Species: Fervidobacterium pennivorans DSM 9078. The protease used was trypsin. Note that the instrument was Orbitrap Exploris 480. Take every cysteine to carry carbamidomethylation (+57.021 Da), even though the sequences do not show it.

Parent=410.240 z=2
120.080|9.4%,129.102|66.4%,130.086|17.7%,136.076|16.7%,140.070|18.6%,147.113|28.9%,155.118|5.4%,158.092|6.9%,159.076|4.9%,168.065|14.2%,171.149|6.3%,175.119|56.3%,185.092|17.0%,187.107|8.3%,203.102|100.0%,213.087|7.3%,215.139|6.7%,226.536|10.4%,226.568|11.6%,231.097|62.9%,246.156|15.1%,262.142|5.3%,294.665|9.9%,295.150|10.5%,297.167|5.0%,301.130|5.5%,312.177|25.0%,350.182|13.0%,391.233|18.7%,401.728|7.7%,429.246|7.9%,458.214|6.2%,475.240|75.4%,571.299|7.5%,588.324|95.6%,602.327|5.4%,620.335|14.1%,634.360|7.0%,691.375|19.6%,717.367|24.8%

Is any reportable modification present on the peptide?
No reportable modification.

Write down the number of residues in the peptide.
8 amino acid residues.

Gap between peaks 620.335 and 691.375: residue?
Subtraction gives 71.040, which matches the residue mass of alanine (A) (71.037).

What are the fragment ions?
  120.080 imm. F
  129.102 y1-H2O
  130.086 y1-NH3
  147.113 y1
  391.233 y3
  401.728 prec-NH3 2+
  429.246 b5
  602.327 y6-H2O
  620.335 y6
  691.375 y7

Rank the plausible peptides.
KAGTAPFK [98%]

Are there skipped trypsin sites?
Cleavage did not occur after K1; the total is 1.

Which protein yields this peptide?
Isoleucine--tRNA ligase (ileS, Q9XDB4), residues 568 to 575.

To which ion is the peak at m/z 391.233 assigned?
Assignment for m/z 391.233: y3, i.e. the last 3 residues (PFK), charge 1+.

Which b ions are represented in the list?
b5.